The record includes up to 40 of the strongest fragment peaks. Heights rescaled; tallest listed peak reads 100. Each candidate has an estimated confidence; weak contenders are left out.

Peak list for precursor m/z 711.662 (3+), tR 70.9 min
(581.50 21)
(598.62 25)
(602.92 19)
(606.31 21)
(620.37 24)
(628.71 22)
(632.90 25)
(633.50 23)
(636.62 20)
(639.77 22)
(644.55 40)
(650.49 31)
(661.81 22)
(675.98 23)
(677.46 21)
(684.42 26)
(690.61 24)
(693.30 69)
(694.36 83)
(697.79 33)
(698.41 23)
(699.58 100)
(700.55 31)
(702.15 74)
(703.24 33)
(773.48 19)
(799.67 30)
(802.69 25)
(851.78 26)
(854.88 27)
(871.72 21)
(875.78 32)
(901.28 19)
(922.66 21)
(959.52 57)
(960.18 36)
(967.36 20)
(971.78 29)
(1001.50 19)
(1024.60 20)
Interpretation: AEDM[Oxidation]QENLYTAIDVVYDK
Confidence in the match: uncertain, 60%
Next best: -
Precursor neutral mass: 2131.964 Da
Interpreted peaks: 650.49 -> y11^2 | 854.88 -> b15^2 | 632.90 -> b11-H2O^2 | 698.41 -> b12^2 or y12-H2O^2 | 922.66 -> y8 | 606.31 -> b10^2 or y5-NH3

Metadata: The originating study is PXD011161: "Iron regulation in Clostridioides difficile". The sample is from Clostridioides difficile 050-P50-2011. The study examines how Clostridioides difficile adapts to iron limitation and what role the ferric uptake regulator Fur plays, using transcriptomics, proteomics and metabolomics. Wild type and a fur mutant were grown in minimal medium with low (0.2 µM) or high (15 µM) iron and harvested in exponential phase. For digestion, trypsin was used. Which instrument and fragmentation? LTQ Orbitrap Elite and CID. Expect fragment mass errors of up to 0.5 m/z.